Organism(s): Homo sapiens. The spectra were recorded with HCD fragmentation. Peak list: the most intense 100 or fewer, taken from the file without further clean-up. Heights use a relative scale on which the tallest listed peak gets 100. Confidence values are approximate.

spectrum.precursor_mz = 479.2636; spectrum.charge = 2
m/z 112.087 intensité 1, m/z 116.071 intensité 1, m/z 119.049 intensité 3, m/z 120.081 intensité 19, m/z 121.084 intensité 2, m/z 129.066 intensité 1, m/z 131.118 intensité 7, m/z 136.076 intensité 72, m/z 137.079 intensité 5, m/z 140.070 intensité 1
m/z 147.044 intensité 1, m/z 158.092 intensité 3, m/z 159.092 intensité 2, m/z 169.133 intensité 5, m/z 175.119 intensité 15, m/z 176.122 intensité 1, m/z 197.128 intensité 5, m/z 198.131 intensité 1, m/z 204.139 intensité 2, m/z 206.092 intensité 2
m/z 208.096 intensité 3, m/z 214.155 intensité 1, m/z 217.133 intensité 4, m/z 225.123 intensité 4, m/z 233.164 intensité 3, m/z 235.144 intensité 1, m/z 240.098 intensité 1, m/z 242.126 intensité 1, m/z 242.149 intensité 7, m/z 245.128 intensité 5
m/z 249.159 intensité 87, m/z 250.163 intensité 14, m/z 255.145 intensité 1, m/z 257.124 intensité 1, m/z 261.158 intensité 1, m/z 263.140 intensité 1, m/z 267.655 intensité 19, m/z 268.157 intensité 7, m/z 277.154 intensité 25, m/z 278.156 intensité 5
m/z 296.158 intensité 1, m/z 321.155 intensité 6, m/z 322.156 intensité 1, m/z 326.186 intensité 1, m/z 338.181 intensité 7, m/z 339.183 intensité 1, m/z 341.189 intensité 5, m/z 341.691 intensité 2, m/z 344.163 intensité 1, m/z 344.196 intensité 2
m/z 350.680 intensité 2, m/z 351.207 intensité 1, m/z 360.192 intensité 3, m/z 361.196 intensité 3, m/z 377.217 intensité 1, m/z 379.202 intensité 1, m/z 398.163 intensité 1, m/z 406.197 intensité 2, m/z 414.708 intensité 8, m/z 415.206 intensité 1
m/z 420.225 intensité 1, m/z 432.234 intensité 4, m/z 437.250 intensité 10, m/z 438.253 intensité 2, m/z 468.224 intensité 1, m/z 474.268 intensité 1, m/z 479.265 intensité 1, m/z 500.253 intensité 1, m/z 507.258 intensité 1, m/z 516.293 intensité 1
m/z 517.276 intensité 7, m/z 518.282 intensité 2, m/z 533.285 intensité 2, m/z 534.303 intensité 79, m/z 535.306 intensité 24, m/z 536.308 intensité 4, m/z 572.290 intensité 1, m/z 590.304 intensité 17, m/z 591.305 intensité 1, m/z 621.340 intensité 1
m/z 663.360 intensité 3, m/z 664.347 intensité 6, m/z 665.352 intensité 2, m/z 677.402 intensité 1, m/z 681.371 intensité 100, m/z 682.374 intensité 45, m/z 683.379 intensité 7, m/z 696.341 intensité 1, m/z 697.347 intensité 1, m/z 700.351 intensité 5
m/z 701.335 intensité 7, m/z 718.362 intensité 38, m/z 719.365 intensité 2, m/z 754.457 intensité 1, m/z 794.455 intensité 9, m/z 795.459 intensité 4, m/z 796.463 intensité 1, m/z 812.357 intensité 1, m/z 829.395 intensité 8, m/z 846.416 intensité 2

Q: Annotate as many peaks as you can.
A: 175.119 = y1, 338.181 = y2, 437.250 = y3, 534.303 = y4, 267.655 = y4²⁺, 681.371 = y5, 341.189 = y5²⁺, 794.455 = y6, 277.154 = b2, 158.092 = y1-NH3, 321.155 = y2-NH3, 420.225 = y3-NH3, 516.293 = y4-H2O, 517.276 = y4-NH3, 664.347 = y5-NH3, 249.159 = a2, 479.265 = precursor²⁺, 169.133 = int PV-CO, 197.128 = int PV, 217.133 = int FP-CO, 233.164 = int IF-CO, 235.144 = int VY-CO, 245.128 = int FP, 261.158 = int IF, 263.140 = int VY, 344.196 = int FPV, 360.192 = int PVY, 507.258 = int FPVY, 112.087 = imm(R-NH3), 120.081 = imm(F), 136.076 = imm(Y), 121.084 = imm(F)+i, 137.079 = imm(Y)+i, 176.122 = y1+i, 198.131 = int PV+i, 250.163 = a2+i, 268.157 = y4²⁺+i, 278.156 = b2+i, 322.156 = y2-NH3+i, 339.183 = y2+i, 341.691 = y5²⁺+i, 438.253 = y3+i, 518.282 = y4-NH3+i, 535.306 = y4+i, 536.308 = y4+2i, 665.352 = y5-NH3+i, 682.374 = y5+i, 683.379 = y5+2i, 795.459 = y6+i, 796.463 = y6+2i

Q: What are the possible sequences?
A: YIFPVYR
Estimated confidence: very high, 99%
Apparently also in the isolation window: LQQGTAWR, charge 2, m/z 480.26; its peaks: 242.149 = b2, 361.196 = y2, 432.234 = y3, 533.285 = y4, 590.304 = y5, 718.362 = y6, 846.416 = y7